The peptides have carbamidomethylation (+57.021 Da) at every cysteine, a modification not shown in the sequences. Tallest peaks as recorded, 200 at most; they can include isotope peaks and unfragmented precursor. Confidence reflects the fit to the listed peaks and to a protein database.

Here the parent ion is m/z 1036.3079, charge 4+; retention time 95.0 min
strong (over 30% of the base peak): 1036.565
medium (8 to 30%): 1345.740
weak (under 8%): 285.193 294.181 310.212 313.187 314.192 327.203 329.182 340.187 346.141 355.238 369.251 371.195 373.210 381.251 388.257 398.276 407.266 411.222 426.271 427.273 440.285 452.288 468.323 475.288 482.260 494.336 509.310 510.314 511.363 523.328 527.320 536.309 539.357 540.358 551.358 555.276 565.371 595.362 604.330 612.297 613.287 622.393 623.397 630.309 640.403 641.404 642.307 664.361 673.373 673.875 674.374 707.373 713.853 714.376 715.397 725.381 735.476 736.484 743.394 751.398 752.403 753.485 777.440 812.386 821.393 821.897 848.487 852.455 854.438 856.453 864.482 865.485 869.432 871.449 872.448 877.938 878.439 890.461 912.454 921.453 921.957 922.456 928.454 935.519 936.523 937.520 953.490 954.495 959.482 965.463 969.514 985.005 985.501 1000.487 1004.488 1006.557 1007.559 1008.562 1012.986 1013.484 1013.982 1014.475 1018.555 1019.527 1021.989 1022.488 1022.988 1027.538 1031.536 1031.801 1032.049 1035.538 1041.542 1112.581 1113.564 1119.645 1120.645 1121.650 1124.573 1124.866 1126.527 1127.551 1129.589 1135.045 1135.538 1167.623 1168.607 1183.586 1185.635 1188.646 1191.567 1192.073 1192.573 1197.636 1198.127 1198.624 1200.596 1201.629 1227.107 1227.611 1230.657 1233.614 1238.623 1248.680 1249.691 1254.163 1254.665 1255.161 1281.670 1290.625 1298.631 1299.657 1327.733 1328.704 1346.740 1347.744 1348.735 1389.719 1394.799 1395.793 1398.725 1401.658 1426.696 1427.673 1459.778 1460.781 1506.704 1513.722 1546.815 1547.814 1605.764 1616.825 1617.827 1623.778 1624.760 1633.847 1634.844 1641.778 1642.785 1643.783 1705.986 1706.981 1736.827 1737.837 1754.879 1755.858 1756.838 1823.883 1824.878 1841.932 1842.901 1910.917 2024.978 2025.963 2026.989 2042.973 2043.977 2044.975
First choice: AVAALLTIPEVGKSPIMADFSSQIRSNPELAALFESIQK (high)
Modifications: none | Formula: C186H305N47O57S | Calculated monoisotopic mass: 4141.2133 Da | Share of listed intensity explained: 35% | Bond coverage: 18 of 38 | Protein's organism: Homo sapiens
Peak annotations:
  1345.740 y12
  1346.740 y12 13C
  1006.557 y9
  751.398 y6
  935.519 y8
  622.393 b7-H2O
  864.482 y7
  735.476 b8-H2O
  426.271 b5
  1119.645 y10
  1007.559 y9 13C
  313.187 b4
  936.523 y8 13C
  1120.645 y10 13C
  539.357 b6
  475.288 y4
  1347.744 y12 13C2
  752.403 y6 13C
  673.373 y12 2+
  640.403 b7
  865.485 y7 13C
  604.330 y5
  664.361 y12-H2O 2+
  340.187 int(IPE)
  623.397 b7-H2O 13C
  673.875 y12 2+ 13C
  1248.680 y11
  736.484 b8-H2O 13C
  398.276 a5
  1018.555 y38 4+
  1249.691 y11 13C
  1008.562 y9 13C2
  1460.781 y13 13C
  1546.815 y14
  482.260 int(PELAA)
  1459.778 y13
  285.193 a4
  427.273 b5 13C
  411.222 int(PELA)
  937.520 y8 13C2
  1328.704 y12-NH3
  388.257 y3
  1547.814 y14 13C
  540.358 b6 13C
  1327.733 y12-H2O
  1121.650 y10 13C2
  1031.801 precursor-H2O 4+
  511.363 a6
  674.374 y12 2+ 13C2
  1032.049 precursor-H2O 4+ 13C
  641.404 b7 13C
  753.485 b8
  369.251 int(AALL)
  329.182 int(SQI)
  314.192 b4 13C

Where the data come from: Sample origin: Homo sapiens. Sample details: material: anti-Flag immunoprecipitate from whole-cell lysate; extract: Flag affinity pull-down, SDS-PAGE gel bands. Peptides were produced with trypsin as the protease. Precursors were fragmented using HCD; instrument: Q Exactive HF.